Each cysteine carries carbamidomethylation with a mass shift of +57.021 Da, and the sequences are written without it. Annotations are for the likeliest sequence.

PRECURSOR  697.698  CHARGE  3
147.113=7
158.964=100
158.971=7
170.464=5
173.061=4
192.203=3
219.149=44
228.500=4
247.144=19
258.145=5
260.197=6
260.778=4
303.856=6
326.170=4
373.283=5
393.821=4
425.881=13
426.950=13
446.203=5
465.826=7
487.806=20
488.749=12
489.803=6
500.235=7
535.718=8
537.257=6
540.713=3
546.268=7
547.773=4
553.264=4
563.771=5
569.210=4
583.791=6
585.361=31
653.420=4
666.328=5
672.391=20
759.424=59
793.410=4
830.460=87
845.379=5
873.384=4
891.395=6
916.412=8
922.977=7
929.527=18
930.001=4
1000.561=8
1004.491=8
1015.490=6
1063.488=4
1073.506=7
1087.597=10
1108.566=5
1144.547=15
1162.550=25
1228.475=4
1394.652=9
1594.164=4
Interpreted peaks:
147.11: y1 +K
260.20: y2 +I
373.28: y3 +L
585.36: y5 +PD
672.39: y6 +S
759.42: y7 +S
830.46: y8 +A
929.53: y9 +V
1000.56: y10 +A
1087.60: y11 +S
793.41: y15^2+
922.98: y18^2+ +GTT
247.14: b2 +FV
891.40: b8
446.20: b8^2+
1004.49: b9 +L
546.27: b10^2+ +S
1162.55: b11 +A
873.38: b8-18
1073.51: b10-18
537.26: b10-18^2+
1144.55: b11-18
219.15: a2
258.15: VGT internal
326.17: PDL internal
Leading candidate: FVGTTHM[Oxidation]TLSAVASSPDLIK
ID confidence: confident
Molecular formula: C92H151N23O30S
Calculated mass: 2090.0718 Da
Explained intensity: 58%
Bonds covered: 13 of 19
Protein match: Putative radical SAM domain protein (NVIE_007950, A0A060HI89)
Residues: 301-320
Stretches of unproven order: F1-V2, G3-T5, H6-T8, P16-D17

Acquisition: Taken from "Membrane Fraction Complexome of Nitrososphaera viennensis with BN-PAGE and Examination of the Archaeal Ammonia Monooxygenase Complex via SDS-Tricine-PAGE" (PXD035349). Material from Nitrososphaera viennensis EN76 was analysed. Experimental condition: strain: EN76; material: membrane fraction; medium: freshwater medium with ammonium chloride and pyruvate; setting: continuous bioreactor culture; extract: n-dodecyl-beta-D-maltoside solubilised membrane proteins, gel bands. Digestion of the proteins employed trypsin. Analysis was carried out on Q Exactive HF. Fragments with a clear isotope pattern were recalculated as singly charged ions.